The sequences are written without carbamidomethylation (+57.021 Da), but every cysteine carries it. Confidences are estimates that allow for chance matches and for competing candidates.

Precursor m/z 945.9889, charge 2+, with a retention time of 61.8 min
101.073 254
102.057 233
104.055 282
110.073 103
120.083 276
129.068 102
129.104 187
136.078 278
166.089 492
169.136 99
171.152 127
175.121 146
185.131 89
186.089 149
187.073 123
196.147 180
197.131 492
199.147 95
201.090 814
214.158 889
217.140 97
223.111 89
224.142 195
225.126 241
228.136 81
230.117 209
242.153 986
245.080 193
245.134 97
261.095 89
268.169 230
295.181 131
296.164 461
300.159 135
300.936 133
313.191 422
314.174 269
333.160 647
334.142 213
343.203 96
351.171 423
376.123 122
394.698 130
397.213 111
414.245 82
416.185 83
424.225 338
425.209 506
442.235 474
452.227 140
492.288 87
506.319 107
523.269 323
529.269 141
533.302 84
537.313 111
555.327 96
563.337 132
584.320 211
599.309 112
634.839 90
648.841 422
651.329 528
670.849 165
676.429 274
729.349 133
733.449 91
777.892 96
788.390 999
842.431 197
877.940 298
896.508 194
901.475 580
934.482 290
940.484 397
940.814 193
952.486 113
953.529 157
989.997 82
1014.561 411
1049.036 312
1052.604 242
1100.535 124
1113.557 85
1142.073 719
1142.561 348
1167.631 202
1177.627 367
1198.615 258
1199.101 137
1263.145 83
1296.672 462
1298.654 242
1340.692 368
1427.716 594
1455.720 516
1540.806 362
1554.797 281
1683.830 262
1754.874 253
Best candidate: VVGLHGIGYGVDEMIQGF
Confidence: very high, 99%
Precursor error: +15.2 ppm
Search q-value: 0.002
Protein match: Glutathione reductase (gorA, A0AAW8R582)
Precursor neutral mass: 1889.963 Da
Specificity: one end was not made by the enzyme
Residues whose order the peaks leave open: G3-H5
Identified fragments:
y1	166.09
y2	223.11
y3	351.17
b2	199.15
b5	506.32
b6	563.34
b7	676.43
b8	733.45
b9	896.51
b10	953.53
b11	1052.60
b12	1167.63
b12++	584.32
b13	1296.67
b13++	648.84
b14	1427.72
b15	1540.81
y3-H2O	333.16
y3-NH3	334.14
a2	171.15
int GIG	228.14
int DEM	376.12
imm(Q)	101.07
imm(E)	102.06
imm(M)	104.06
imm(H)	110.07
imm(F)	120.08
imm(Y)	136.08

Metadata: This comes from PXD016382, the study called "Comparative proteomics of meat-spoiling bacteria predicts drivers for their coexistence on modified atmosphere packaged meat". Conditions of this sample: material: bacterial cells; medium: meat simulation medium; time: exponential growth phase. Proteins were cut into peptides with trypsin. For these measurements the instrument was Q Exactive HF-X and fragmentation was done by HCD.